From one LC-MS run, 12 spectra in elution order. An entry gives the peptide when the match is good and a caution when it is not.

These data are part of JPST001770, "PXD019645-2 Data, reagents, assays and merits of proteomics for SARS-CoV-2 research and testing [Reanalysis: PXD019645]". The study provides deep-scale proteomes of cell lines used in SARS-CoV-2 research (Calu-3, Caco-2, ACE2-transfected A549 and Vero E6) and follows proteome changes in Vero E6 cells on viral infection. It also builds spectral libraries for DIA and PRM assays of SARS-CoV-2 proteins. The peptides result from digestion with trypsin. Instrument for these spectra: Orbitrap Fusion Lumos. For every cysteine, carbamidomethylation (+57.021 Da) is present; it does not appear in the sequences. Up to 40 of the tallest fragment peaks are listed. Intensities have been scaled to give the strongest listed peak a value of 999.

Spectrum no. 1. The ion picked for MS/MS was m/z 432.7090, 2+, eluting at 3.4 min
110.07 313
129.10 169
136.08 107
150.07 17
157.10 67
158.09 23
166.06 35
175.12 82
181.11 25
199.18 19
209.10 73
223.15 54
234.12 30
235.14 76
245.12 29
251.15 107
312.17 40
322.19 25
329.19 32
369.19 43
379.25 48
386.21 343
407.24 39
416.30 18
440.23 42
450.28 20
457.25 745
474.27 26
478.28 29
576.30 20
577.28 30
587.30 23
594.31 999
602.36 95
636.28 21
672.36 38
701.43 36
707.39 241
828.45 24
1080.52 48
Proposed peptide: unassigned
A peptide near this m/z would explain some peaks: GVLHAGPGR [z=2] - 157.10 b2, 175.12 y1, 329.19 y3, 386.21 y4, 407.24 b4, 457.25 y5, 478.28 b5, 594.31 y6, 707.39 y7

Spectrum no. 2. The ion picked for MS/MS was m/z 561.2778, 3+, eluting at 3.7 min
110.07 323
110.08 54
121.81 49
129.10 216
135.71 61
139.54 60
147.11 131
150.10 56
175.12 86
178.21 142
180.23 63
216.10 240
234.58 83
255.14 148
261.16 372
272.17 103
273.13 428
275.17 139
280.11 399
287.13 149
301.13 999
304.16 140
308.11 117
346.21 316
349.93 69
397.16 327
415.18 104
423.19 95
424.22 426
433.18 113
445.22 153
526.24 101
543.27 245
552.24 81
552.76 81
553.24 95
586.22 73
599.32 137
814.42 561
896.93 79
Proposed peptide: unidentified

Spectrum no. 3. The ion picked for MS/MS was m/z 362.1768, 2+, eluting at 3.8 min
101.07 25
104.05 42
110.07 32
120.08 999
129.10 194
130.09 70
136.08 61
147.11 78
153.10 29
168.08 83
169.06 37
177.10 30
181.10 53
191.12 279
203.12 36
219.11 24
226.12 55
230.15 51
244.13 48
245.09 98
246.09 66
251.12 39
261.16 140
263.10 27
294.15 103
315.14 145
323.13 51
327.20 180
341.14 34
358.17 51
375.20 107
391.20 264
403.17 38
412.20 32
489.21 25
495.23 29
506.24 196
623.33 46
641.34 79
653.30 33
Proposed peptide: not identified

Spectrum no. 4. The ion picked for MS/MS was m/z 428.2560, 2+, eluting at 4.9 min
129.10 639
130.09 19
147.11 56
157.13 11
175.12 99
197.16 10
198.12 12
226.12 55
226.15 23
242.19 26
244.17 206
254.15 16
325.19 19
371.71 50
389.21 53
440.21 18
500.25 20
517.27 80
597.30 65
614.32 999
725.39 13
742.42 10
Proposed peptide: LKQNQPK
Probability correct: 0.60
Peak labels: 129.10 y1-H2O, 130.09 y1-NH3, 147.11 y1, 198.12 QP-CO internal, 226.12 QP internal, 226.15 y2-H2O, 242.19 b2, 244.17 y2, 371.71 y6²⁺, 597.30 y5-NH3, 614.32 y5, 725.39 y6-NH3, 742.42 y6

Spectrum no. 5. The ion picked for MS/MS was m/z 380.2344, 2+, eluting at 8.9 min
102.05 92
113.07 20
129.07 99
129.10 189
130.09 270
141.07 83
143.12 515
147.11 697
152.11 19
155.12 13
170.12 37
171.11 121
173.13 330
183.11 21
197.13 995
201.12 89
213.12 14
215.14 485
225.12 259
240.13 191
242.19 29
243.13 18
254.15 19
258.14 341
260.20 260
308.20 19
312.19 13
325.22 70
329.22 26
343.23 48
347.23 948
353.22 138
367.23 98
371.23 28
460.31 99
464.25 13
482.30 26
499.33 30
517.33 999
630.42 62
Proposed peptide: ELGISIK
Probability correct: 0.50
Alternatives: ELGISLK 0.50
I/L variants: identical fragment masses.
Peak labels for the leading candidate: 102.05 a1, 129.10 y1-H2O, 130.09 y1-NH3, 143.12 LG-CO internal, 147.11 y1, 171.11 LG internal, 173.13 IS-CO internal, 183.11 IS-H2O internal, 201.12 IS internal, 215.14 a2, 225.12 b2-H2O, 240.13 GIS-H2O internal, 242.19 y2-H2O, 243.13 b2, 258.14 GIS internal, 260.20 y2, 329.22 y3-H2O, 347.23 y3, 371.23 precursor-H2O²⁺, 460.31 y4, 499.33 y5-H2O, 517.33 y5, 630.42 y6

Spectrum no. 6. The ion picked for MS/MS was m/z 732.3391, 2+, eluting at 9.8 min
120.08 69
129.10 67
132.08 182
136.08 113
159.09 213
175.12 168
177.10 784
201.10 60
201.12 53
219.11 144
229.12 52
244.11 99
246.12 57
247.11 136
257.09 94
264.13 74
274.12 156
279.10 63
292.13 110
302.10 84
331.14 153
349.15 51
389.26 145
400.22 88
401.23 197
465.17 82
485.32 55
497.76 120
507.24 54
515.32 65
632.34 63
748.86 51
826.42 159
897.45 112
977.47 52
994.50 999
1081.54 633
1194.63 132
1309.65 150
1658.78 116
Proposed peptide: unassigned

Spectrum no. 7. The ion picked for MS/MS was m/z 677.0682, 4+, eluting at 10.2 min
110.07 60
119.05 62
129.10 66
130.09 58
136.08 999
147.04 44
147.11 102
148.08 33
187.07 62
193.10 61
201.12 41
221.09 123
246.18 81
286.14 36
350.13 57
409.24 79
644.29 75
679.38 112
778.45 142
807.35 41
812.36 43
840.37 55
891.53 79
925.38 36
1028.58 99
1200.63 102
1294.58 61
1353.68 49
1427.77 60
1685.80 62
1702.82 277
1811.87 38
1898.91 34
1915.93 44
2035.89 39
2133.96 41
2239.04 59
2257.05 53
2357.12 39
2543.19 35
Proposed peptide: not identified

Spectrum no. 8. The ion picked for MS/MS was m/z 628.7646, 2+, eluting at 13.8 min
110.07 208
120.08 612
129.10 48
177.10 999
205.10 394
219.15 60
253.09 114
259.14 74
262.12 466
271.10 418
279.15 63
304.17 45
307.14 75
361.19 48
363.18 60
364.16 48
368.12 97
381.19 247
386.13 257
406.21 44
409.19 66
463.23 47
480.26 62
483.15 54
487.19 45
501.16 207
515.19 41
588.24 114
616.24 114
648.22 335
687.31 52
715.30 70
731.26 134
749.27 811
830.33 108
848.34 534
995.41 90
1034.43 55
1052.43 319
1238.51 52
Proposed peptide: unassigned

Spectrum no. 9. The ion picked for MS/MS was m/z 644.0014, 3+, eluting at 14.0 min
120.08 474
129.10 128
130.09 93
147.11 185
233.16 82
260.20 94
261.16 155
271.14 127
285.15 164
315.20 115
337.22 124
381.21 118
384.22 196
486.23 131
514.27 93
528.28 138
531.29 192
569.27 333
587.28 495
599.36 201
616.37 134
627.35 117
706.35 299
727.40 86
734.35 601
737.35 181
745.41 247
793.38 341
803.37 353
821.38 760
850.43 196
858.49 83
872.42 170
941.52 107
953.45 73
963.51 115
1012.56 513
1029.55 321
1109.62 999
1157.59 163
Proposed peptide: no reliable match

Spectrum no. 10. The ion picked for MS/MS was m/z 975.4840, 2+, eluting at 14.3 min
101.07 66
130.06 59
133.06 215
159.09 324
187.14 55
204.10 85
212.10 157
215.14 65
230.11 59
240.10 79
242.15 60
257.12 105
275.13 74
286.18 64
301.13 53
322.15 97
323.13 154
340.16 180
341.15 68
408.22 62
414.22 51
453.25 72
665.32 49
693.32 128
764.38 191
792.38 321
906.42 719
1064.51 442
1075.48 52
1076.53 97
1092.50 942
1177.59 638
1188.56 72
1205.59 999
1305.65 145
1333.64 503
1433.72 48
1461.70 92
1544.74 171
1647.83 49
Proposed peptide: no reliable match

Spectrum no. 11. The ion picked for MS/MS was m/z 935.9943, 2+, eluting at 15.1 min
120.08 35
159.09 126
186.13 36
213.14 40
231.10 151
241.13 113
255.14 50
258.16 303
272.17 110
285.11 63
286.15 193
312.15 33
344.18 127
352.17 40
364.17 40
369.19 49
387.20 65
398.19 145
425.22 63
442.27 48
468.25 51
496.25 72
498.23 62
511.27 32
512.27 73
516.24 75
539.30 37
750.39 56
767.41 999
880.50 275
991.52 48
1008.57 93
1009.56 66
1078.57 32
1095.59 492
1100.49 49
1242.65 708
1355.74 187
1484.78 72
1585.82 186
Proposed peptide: no reliable match

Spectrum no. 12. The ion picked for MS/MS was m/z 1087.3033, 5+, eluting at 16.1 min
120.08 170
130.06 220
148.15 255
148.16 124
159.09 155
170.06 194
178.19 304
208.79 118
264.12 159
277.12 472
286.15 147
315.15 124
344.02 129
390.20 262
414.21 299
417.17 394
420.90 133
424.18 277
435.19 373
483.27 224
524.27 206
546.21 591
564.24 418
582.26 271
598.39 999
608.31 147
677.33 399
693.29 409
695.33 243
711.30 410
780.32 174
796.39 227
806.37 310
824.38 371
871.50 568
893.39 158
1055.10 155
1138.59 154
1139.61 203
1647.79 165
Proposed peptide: unassigned